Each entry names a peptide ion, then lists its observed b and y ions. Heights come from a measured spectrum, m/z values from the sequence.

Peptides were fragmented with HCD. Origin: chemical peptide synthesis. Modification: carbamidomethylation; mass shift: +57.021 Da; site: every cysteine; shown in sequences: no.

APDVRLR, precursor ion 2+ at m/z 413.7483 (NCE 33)
	169.097:5 <b2>
	175.119:31 <y1>
	272.190:100 <y4²⁺>
	284.124:4 <b3>
	288.203:8 <y2>
	329.703:9 <y5²⁺>
	378.230:33 <y6²⁺>
	444.304:1 <y3>
	539.294:6 <b5>
	543.373:3 <y4>
	658.399:6 <y5>
	755.452:3 <y6>

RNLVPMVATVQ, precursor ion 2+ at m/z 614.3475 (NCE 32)
	147.076:100 <y1>
	246.145:32 <y2>
	290.682:12 <b5²⁺>
	405.736:40 <b7²⁺>
	441.255:11 <b8²⁺>
	483.304:59 <b4>
	491.779:5 <b9²⁺>
	517.298:5 <y5>
	711.397:82 <b6>
	745.391:5 <y7>
	810.465:43 <b7>
	881.503:35 <b8>
	982.550:38 <b9>
	1081.619:21 <b10>

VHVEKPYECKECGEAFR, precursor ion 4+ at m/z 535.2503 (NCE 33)
	175.119:17 <y1>
	233.126:17 <b4²⁺>
	237.135:91 <b2>
	322.187:8 <y2>
	336.203:14 <b3>
	345.700:2 <b6²⁺>
	370.163:4 <y6²⁺>
	393.224:28 <y3>
	465.246:8 <b4>
	467.227:2 <b11³⁺>
	491.753:2 <b8²⁺>
	498.732:6 <y8²⁺>
	515.887:22 <y12³⁺>
	522.267:11 <y4>
	558.585:17 <y13³⁺>
	571.769:2 <b9²⁺>
	578.747:20 <y9²⁺>
	579.289:40 <y5>
	593.341:3 <b5>
	601.599:8 <y14³⁺>
	634.622:28 <y15³⁺>
	643.269:19 <y10²⁺>
	680.309:17 <y16³⁺>
	724.800:28 <y11²⁺>
	739.319:35 <y6>
	773.327:100 <y12²⁺>
	837.374:16 <y13²⁺>
	868.362:26 <y7>
	901.895:5 <y14²⁺>
	951.430:2 <y15²⁺>
	996.457:7 <y8>
	1156.487:8 <y9>
	1285.530:3 <y10>
	1545.646:2 <y12>